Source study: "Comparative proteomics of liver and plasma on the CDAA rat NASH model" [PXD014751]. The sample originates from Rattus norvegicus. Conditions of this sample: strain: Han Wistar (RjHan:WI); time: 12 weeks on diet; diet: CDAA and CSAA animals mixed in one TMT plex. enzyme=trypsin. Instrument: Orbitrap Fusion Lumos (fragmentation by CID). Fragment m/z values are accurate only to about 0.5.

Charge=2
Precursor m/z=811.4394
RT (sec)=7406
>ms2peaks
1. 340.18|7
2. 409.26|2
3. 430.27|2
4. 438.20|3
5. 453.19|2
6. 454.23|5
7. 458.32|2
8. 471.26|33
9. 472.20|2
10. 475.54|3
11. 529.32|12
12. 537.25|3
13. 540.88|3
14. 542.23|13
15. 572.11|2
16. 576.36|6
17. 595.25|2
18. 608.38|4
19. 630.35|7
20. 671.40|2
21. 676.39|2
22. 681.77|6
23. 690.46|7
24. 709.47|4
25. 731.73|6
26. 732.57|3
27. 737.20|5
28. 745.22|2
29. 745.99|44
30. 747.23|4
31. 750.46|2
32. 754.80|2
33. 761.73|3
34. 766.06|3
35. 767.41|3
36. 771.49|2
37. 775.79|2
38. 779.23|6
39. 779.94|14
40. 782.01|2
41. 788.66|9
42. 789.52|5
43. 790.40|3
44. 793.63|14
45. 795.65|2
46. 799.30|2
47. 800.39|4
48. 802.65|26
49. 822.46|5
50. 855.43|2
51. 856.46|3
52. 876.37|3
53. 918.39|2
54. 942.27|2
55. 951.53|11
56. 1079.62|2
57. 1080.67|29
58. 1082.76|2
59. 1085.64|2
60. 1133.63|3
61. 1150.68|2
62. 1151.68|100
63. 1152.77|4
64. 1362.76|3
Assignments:
m/z 471.26: y4+
m/z 542.23: y5+
m/z 671.40: y6+
m/z 800.39: y7+
m/z 438.20: b2+
m/z 537.25: b3+
m/z 608.38: b4+
m/z 709.47: b5+
m/z 822.46: b6+
m/z 951.53: b7+
m/z 1080.67: b8+
m/z 1151.68: b9+
m/z 1362.76: b11+
m/z 745.99: b12++
m/z 453.19: y4-H2O+
m/z 454.23: y4-NH3+
m/z 1133.63: b9-H2O+
m/z 802.65: precursor-H2O++
m/z 472.20: y4+ 13C
m/z 1152.77: b9+ 13C
Ranking:
* (+229.16)-AHVATLEEAPNQL (99%)
Formula: C68[13C]4H117N18[15N]O23
Monoisotopic mass: 1620.8674 Da
Precursor mass error: -2.0 ppm
Backbone bonds with an ion: 10 of 12
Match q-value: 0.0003
Cleavage: one end was not made by the enzyme
Order not shown by the fragments: A1-H2, P10-N11